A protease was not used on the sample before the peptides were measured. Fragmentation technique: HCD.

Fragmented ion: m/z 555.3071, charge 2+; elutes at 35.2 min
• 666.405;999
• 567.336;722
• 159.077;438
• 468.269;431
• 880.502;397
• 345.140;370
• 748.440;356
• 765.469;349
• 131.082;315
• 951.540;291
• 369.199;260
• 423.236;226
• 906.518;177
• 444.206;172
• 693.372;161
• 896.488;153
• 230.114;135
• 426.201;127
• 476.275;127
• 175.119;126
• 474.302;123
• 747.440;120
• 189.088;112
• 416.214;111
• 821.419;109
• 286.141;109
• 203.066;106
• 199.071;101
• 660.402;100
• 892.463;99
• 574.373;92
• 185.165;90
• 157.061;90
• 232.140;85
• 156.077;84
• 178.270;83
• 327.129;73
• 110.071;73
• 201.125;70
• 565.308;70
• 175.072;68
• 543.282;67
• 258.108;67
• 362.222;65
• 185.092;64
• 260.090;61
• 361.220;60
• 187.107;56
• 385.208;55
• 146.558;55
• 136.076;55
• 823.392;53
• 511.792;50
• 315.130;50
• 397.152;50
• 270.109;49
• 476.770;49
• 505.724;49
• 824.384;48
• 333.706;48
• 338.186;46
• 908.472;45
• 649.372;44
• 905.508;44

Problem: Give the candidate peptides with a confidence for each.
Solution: SAADVVVVHGR (confidence 0.99)

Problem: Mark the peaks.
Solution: 666.41 = y6 | 567.34 = y5 | 159.08 = b2 | 468.27 = y4 | 880.50 = y8 | 345.14 = b4 | 748.44 = y7-NH3 | 765.47 = y7 | 131.08 = a2 | 951.54 = y9 | 369.20 = y3 | 444.21 = b5 | 230.11 = b3 | 426.20 = b5-H2O | 476.28 = y9^2 | 175.12 = y1 | 416.21 = a5 | 286.14 = int. ADV | 232.14 = y2 | 327.13 = b4-H2O | 110.07 = immonium H | 543.28 = b6 | 258.11 = int. AAD | 385.21 = int. ADVV | 511.79 = y10^2 | 333.71 = y6^2 | 649.37 = y6-NH3

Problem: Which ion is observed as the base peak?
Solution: m/z 666.405 = y6; the last 6 residues (VVVHGR), charge 1+.

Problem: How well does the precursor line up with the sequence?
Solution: m/z calculated: 555.3067. Resulting error: +0.7 ppm.

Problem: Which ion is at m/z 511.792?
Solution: m/z 511.792 is labelled y10^2, which refers to the last 10 residues (AADVVVVHGR), charge 2+.